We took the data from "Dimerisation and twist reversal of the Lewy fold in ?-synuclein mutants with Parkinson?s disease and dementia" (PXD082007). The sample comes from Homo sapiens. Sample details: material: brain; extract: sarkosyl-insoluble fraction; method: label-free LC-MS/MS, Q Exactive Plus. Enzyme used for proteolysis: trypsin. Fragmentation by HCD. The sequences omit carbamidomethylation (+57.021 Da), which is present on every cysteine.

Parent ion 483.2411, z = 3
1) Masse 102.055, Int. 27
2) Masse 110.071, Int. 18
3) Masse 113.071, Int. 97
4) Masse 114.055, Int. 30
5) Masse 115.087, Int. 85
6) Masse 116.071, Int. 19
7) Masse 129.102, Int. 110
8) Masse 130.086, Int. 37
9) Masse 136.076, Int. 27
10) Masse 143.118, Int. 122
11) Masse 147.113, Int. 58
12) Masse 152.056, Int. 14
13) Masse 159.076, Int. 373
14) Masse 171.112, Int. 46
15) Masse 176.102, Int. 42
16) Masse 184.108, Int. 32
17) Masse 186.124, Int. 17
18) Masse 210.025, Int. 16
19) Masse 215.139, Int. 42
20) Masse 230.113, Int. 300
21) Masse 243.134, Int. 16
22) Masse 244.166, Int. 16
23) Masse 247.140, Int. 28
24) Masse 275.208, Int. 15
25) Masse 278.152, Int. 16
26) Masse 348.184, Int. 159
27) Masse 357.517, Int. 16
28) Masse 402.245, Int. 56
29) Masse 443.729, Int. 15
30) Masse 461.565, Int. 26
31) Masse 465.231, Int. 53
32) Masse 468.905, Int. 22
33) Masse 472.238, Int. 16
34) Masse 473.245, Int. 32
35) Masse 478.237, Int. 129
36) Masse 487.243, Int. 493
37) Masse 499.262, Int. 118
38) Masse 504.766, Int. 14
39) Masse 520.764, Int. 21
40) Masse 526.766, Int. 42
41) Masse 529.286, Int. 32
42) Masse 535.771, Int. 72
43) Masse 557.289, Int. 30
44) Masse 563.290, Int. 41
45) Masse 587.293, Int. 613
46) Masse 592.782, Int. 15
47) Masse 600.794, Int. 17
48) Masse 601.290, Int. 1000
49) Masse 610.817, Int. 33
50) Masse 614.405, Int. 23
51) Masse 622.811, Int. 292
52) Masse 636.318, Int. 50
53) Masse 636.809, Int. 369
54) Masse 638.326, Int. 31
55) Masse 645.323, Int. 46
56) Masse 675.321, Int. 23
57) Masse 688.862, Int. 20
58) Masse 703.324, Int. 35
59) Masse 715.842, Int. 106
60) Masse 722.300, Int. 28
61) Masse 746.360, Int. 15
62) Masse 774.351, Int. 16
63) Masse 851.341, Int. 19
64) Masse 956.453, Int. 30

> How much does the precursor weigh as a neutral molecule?
1446.701 Da, from (m/z − 1.00728) × 3.

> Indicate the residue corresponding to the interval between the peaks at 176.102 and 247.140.
The gap comes to 71.038. The residue that fits is alanine (A), residue mass 71.037.

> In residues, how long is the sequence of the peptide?
14 residues long.

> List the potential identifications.
LGGRDSRSGSPMAR[Deamidated]
Probability correct: 90%

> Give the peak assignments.
a_2 = 143.118, y_1-NH3 = 159.076, b_2 = 171.112, y_1 = 176.102, b_4-NH3^2+ = 184.108, y_2-NH3 = 230.113, y_2 = 247.140, b_9^2+ = 443.729, b_10-H2O^2+ = 478.237, b_10^2+ = 487.243, b_5 = 499.262, b_11-H2O^2+ = 526.766, b_11^2+ = 535.771, b_12-NH3^2+ = 592.782, b_12^2+ = 601.290, b_13^2+ = 636.809, b_10-NH3 = 956.453

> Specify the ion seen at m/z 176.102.
The ion y_1 accounts for m/z 176.102: the last residue (R), charge 1+.

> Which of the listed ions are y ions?
y1 and y2.